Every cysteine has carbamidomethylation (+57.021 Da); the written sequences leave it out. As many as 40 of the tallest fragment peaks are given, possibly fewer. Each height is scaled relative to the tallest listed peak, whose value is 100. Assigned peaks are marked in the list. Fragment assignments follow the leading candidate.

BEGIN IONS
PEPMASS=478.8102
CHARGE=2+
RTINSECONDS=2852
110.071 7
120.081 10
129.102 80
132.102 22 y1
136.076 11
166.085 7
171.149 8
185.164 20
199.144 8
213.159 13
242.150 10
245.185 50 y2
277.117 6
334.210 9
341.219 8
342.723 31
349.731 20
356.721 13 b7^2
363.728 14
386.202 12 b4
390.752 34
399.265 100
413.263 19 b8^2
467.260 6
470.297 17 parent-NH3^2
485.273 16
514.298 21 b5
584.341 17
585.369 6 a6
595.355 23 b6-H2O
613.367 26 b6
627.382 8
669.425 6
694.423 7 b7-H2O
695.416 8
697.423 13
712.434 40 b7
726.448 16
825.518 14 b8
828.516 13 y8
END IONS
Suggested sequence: KGEAKVVLL, probability 0.99
Modifications: none
Chemical formula: C44H81N11O12
Theoretical neutral mass: 955.6066 Da
Precursor error: -0.8 ppm
Intensity explained: 37%
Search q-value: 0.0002
Protein: Synaptobrevin homolog YKT6 (YKT6, O15498)
Species: Homo sapiens
Stretches of unproven order: G2-A4

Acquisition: The sample originates from Homo sapiens. The sample: material: prefrontal cortex, sarkosyl-insoluble filament extract; clinical group: FTLD-TDP type C; extract: sarkosyl-insoluble, chymotrypsin digest; fraction: 2. Proteolysis: chymotrypsin. Spectra were acquired by HCD fragmentation; the instrument was Q Exactive Plus.